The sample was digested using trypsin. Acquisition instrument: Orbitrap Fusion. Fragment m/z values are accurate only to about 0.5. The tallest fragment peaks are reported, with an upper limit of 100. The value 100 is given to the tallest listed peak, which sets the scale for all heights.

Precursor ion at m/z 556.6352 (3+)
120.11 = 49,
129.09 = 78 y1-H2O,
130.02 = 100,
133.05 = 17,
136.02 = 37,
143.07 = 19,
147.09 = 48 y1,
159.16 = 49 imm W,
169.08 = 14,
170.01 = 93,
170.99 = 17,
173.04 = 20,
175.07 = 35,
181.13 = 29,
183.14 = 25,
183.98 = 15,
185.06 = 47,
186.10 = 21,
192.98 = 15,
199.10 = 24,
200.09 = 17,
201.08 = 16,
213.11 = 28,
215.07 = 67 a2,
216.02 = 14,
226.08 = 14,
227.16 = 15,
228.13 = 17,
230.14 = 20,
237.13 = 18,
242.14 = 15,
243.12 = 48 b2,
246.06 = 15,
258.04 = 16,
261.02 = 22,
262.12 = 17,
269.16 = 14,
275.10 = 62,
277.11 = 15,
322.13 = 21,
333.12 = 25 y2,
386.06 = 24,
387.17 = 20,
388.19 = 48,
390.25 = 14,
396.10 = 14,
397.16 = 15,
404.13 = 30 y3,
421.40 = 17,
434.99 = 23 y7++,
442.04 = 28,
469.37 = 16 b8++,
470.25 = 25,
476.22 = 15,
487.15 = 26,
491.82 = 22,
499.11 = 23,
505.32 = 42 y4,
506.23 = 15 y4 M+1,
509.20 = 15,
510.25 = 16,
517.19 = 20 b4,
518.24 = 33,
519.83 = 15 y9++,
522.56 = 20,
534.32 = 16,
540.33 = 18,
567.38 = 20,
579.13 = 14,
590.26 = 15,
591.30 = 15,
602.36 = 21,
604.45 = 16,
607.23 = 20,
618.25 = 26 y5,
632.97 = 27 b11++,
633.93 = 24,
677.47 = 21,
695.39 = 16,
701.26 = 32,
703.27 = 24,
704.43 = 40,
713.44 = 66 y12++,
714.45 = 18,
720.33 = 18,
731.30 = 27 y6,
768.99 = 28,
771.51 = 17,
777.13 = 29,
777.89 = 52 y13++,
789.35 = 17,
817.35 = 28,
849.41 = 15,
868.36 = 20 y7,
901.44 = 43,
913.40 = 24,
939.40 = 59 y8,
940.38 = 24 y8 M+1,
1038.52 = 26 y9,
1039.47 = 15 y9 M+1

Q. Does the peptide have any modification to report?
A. Yes. The peptide carries the following: carbamidomethylation on C3.

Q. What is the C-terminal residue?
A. The residue is lysine (K).

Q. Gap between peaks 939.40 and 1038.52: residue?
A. Spacing 99.12 -> valine (V), residue mass 99.07.

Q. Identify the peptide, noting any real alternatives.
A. {"IEC(+57.02)NLVAHLLTAWK": "99%"}

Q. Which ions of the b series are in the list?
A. b2, b4, b8 and b11.

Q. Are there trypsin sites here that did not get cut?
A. None present.

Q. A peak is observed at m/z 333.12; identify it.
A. The identity of the m/z 333.12 peak is y2: the last 2 residues (WK), charge 1+.